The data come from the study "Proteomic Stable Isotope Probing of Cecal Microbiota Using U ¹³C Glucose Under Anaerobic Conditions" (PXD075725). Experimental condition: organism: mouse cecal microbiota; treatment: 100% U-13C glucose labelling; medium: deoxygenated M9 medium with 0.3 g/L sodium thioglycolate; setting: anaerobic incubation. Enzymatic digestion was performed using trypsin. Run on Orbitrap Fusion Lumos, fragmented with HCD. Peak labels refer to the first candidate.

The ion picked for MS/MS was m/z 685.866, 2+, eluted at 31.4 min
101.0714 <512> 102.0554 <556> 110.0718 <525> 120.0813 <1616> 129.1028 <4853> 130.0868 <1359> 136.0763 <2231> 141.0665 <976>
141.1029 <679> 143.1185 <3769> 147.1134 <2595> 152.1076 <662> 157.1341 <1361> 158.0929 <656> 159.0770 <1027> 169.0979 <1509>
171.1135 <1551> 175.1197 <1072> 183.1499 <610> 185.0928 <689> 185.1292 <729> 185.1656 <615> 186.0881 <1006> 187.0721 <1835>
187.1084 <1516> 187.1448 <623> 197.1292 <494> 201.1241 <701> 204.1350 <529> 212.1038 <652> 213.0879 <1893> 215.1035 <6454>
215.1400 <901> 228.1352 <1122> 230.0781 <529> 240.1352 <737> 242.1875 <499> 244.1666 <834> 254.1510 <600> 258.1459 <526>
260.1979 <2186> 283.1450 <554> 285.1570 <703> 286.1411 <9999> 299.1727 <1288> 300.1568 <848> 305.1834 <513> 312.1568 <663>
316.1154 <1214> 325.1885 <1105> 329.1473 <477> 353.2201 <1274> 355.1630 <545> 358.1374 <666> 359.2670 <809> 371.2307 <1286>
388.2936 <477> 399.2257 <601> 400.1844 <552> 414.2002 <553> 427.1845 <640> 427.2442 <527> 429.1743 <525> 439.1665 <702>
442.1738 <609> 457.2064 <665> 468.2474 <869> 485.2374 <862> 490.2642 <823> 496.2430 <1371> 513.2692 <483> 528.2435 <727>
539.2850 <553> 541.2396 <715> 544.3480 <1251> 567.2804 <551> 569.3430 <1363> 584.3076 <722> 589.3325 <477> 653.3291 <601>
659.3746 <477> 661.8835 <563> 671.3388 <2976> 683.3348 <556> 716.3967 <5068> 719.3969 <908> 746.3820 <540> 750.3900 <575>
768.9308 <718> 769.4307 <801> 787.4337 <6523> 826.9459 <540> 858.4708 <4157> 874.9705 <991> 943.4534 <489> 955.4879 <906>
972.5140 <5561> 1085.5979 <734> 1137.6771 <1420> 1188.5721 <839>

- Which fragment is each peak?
  286.1411,b3
787.4337,y8
215.1035,b2
972.5140,y10
716.3967,y7
129.1028,y1-H2O
858.4708,y9
143.1185,internal-AV-CO
147.1134,y1
260.1979,y2
187.0721,internal-DA
171.1135,internal-AV
187.1084,a2
496.2430,b5-NH3
157.1341,internal-AL-CO
130.0868,y1-NH3
299.1727,internal-ALN
371.2307,a4
544.3480,y5
228.1352,internal-LN
159.0770,internal-DA-CO
186.0881,internal-NA
955.4879,y10-NH3
300.1568,internal-DAL
359.2670,y3
769.4307,y8-H2O
1085.5979,y11
185.1292,internal-AL
584.3076,b6
285.1570,internal-NAV
358.1374,internal-AGDN
158.0929,internal-NA-CO
399.2257,b4
414.2002,internal-DALN
400.1844,internal-DNAV
567.2804,b6-NH3
230.0781,internal-DN
258.1459,a3
242.1875,y2-H2O
513.2692,b5
659.3746,y6

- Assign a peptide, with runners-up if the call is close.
  VDALNAAGDNAVIK
P(correct): 99%